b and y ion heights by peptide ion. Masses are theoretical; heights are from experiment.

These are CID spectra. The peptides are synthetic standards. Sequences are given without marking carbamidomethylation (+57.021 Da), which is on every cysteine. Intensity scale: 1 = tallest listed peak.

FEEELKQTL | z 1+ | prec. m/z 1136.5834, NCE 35
```text
361.208   0.010 "y3";
406.161   0.060 "b3";
489.303   0.150 "y4";
535.203   0.130 "b4";
602.387   0.120 "y5";
648.288   0.400 "b5";
731.430   0.050 "y6";
776.383   0.200 "b6";
860.472   0.100 "y7";
904.441   1.000 "b7";
1005.489   0.640 "b8"
```

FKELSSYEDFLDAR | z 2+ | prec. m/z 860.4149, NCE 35
```text
246.156   0.120 "y2";
276.171   0.100 "b2";
361.183   0.050 "y3";
405.213   0.160 "b3";
474.267   0.060 "y4";
492.737   0.020 "b8^2";
518.297   0.170 "b4";
558.254   0.010 "y9^2";
605.329   0.120 "b5";
621.336   0.460 "y5";
692.361   0.100 "b6";
736.362   0.260 "y6";
737.840   0.080 "b12^2";
773.359   0.010 "b13^2";
786.881   0.150 "y13^2";
865.405   0.080 "y7";
984.467   0.110 "b8";
1028.468   0.480 "y8";
1099.494   0.340 "b9";
1115.500   0.640 "y9";
1202.532   1.000 "y10";
1246.563   0.070 "b10";
1315.616   0.470 "y11";
1359.647   0.090 "b11";
1444.659   0.630 "y12";
1474.674   0.620 "b12";
1545.711   0.040 "b13"
```

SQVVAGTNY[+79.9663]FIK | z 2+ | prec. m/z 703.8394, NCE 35
```text
216.098   0.180 "b2";
260.197   0.010 "y2";
315.166   0.380 "b3";
407.265   0.040 "y3";
414.235   0.250 "b4";
485.272   0.310 "b5";
497.226   0.020 "y8^2";
542.293   0.040 "b6";
546.760   0.020 "y9^2";
596.294   0.130 "y10^2";
643.341   0.040 "b7";
650.295   0.040 "y4";
660.323   0.020 "y11^2";
764.338   0.100 "y5";
865.386   0.150 "y6";
922.407   1.000 "y7";
993.444   0.950 "y8";
1000.414   0.040 "b9";
1092.513   0.590 "y9";
1147.482   0.030 "b10";
1191.581   0.230 "y10";
1260.566   0.150 "b11"
```

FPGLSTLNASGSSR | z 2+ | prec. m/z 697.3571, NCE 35
```text
245.128   0.060 "b2";
262.151   0.020 "y2";
302.150   0.130 "b3";
349.183   0.020 "y3";
406.204   0.110 "y4";
415.234   0.150 "b4";
493.237   0.240 "y5";
502.266   0.060 "b5";
546.786   0.020 "y11^2";
564.274   0.200 "y6";
575.297   0.030 "y12^2";
603.314   0.030 "b6";
623.823   1.000 "y13^2";
678.317   0.500 "y7";
716.398   0.040 "b7";
791.401   0.330 "y8";
830.441   0.040 "b8";
892.448   0.420 "y9";
901.478   0.040 "b9";
979.480   0.970 "y10";
988.510   0.030 "b10";
1092.564   0.080 "y11";
1132.563   0.020 "b12";
1149.586   0.290 "y12";
1246.639   0.020 "y13"
```

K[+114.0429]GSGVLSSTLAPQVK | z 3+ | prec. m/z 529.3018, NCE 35
```text
236.150   0.010 "y4^2";
246.181   0.020 "y2";
328.690   0.040 "b6^2";
372.206   0.050 "b7^2";
374.240   0.010 "y3";
378.734   0.060 "y7^2";
415.722   0.090 "b8^2";
422.250   0.060 "y8^2";
444.220   0.030 "b4";
466.246   0.390 "b9^2";
471.293   1.000 "y4";
522.788   0.070 "b10^2";
542.330   0.930 "y5";
543.289   0.310 "b5";
558.306   0.600 "b11^2";
606.833   0.010 "b12^2";
643.869   0.020 "y13^2";
655.414   0.390 "y6";
656.373   0.270 "b6";
670.862   0.030 "b13^2";
672.380   0.010 "y14^2";
720.396   0.330 "b14^2";
743.405   0.060 "b7";
756.461   0.090 "y7";
830.437   0.030 "b8";
843.493   0.020 "y8";
930.525   0.010 "y9";
931.484   0.030 "b9"
```

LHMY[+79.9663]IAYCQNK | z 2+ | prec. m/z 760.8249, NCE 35
```text
251.150   0.250 "b2";
261.156   0.020 "y2";
356.658   0.010 "y5^2";
382.191   0.160 "b3";
389.214   0.040 "y3";
549.245   0.280 "y4";
566.721   0.010 "b8^2";
625.220   0.200 "b4";
630.751   0.020 "b9^2";
635.753   0.030 "y9^2";
687.772   0.030 "b10^2";
704.283   0.610 "y10^2";
712.308   0.370 "y5";
738.304   0.300 "b5";
783.345   0.310 "y6";
809.342   0.310 "b6";
896.429   0.210 "y7";
972.405   0.330 "b7";
1132.436   0.100 "b8";
1139.459   0.340 "y8";
1260.494   0.080 "b9";
1270.500   1.000 "y9";
1374.537   0.070 "b10"
```

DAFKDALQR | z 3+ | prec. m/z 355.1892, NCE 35
```text
175.119   0.020 "y1";
187.071   0.130 "b2";
208.634   0.020 "y3^2";
303.178   0.190 "y2";
324.653   0.020 "b6^2";
334.140   0.020 "b3";
365.714   0.060 "y6^2";
381.195   0.040 "b7^2";
416.262   0.030 "y3";
439.248   1.000 "y7^2";
474.767   0.180 "y8^2";
648.299   0.040 "b6"
```

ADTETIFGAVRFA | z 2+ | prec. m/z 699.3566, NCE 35
```text
237.123   0.170 "y2";
288.119   0.020 "b3";
384.214   0.030 "y7^2";
393.224   0.570 "y3";
417.162   0.040 "b4";
492.293   0.310 "y4";
518.209   0.050 "b5";
563.330   0.160 "y5";
581.299   1.000 "b11^2";
606.325   0.080 "y11^2";
620.352   0.560 "y6";
631.293   0.370 "b6";
654.833   0.490 "b12^2";
663.838   0.040 "y12^2";
767.420   0.830 "y7";
778.362   0.240 "b7";
835.383   0.070 "b8";
880.504   0.120 "y8";
906.420   0.200 "b9";
981.552   0.100 "y9";
1005.489   0.390 "b10";
1110.594   0.020 "y10";
1161.590   0.650 "b11"
```

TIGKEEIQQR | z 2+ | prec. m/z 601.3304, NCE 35
```text
175.119   0.020 "y1";
215.139   0.030 "b2";
272.160   0.020 "b3";
303.178   0.050 "y2";
400.255   0.020 "b4";
431.236   0.140 "y3";
465.754   0.090 "y7^2";
494.265   1.000 "y8^2";
514.275   0.010 "b9^2";
529.298   0.120 "b5";
544.320   0.190 "y4";
550.807   0.100 "y9^2";
658.341   0.050 "b6";
673.363   0.260 "y5";
771.425   0.060 "b7";
802.405   0.480 "y6";
899.483   0.020 "b8";
930.500   0.040 "y7";
987.522   0.320 "y8";
1027.542   0.030 "b9"
```

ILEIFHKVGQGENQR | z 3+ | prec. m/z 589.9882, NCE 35
```text
227.175   0.120 "b2";
303.178   0.010 "y2";
356.218   0.130 "b3";
417.220   0.030 "y3";
441.266   0.040 "b7^2";
444.220   0.030 "y8^2";
469.302   0.050 "b4";
490.800   0.040 "b8^2";
508.268   0.260 "y9^2";
519.311   0.010 "b9^2";
546.263   0.050 "y4";
576.797   0.260 "y10^2";
603.284   0.070 "y5";
611.851   0.030 "b11^2";
616.370   0.010 "b5";
650.331   0.300 "y11^2";
676.372   0.010 "b12^2";
706.873   0.390 "y12^2";
731.343   0.020 "y6";
733.394   0.020 "b13^2";
753.429   0.060 "b6";
771.395   1.000 "y13^2";
788.365   0.100 "y7";
797.423   0.020 "b14^2";
827.937   0.100 "y14^2";
881.524   0.030 "b7";
887.433   0.050 "y8";
1015.528   0.020 "y9"
```

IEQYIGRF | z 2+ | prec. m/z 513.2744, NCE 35
```text
166.086   0.140 "y1";
243.134   0.460 "b2";
246.650   0.020 "y4^2";
322.187   0.080 "y2";
328.182   0.010 "y5^2";
371.193   0.330 "b3";
379.209   0.810 "y3";
392.211   0.360 "y6^2";
430.735   0.530 "b7^2";
456.732   0.090 "y7^2";
492.293   0.490 "y4";
534.256   0.180 "b4";
647.340   0.300 "b5";
655.356   0.680 "y5";
704.361   0.040 "b6";
783.415   1.000 "y6";
860.462   0.230 "b7";
912.457   0.070 "y7"
```

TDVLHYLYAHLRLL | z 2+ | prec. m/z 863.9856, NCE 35
```text
316.150   0.050 "b3";
401.287   0.080 "y3";
421.724   0.010 "b7^2";
429.234   0.020 "b4";
443.269   0.010 "y7^2";
503.256   0.020 "b8^2";
514.371   0.060 "y4";
538.774   0.050 "b9^2";
566.293   0.080 "b5";
581.343   0.020 "y9^2";
607.304   0.050 "b10^2";
649.872   0.250 "y10^2";
651.430   0.180 "y5";
663.846   0.040 "b11^2";
706.414   0.090 "y11^2";
722.467   0.190 "y6";
729.357   1.000 "b6";
741.896   0.180 "b12^2";
755.948   0.320 "y12^2";
798.438   0.540 "b13^2";
813.462   0.060 "y13^2";
842.441   0.270 "b7";
885.531   0.190 "y7";
998.615   0.200 "y8";
1005.504   0.090 "b8";
1076.541   0.150 "b9";
1161.678   0.180 "y9";
1213.600   0.060 "b10";
1298.737   0.090 "y10";
1326.684   0.030 "b11";
1411.821   0.040 "y11";
1482.785   0.010 "b12"
```